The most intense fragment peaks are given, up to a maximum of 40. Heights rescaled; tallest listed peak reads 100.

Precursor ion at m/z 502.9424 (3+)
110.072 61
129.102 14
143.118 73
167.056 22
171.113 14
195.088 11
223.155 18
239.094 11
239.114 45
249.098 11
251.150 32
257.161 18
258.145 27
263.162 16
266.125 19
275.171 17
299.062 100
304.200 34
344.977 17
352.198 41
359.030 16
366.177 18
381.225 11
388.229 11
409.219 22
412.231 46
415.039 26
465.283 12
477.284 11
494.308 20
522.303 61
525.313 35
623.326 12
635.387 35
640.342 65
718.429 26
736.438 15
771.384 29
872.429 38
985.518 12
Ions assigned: 275.171: y2 +QK | 412.231: y3 +H | 525.313: y4 +L | 263.162: y4++ | 640.342: y5 +D | 771.384: y6 +M | 872.429: y7 +T | 985.518: y8 +I | 171.113: b2 +GL | 409.219: b4 +TH | 522.303: b5 +I | 635.387: b6 +I | 736.438: b7 +T | 129.102: y1-H2O | 257.161: y2-H2O | 258.145: y2-NH3 | 718.429: b7-H2O | 143.118: a2 | 381.225: a4 | 494.308: a5 | 223.155: int. HI-CO | 239.114: int. TH | 251.150: int. HI | 266.125: int. HQ | 352.198: int. LTH | 366.177: int. DLH | 465.283: int. LTHI | 110.072: imm. H
Top hit: GLTHIITMDLHQK (confidence 0.50); else GLTHLITMDLHQK (confidence 0.50)
The sequence fits with Ile and with Leu.

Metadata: In terms of species, the sample is from Homo sapiens. Precursors were fragmented using HCD.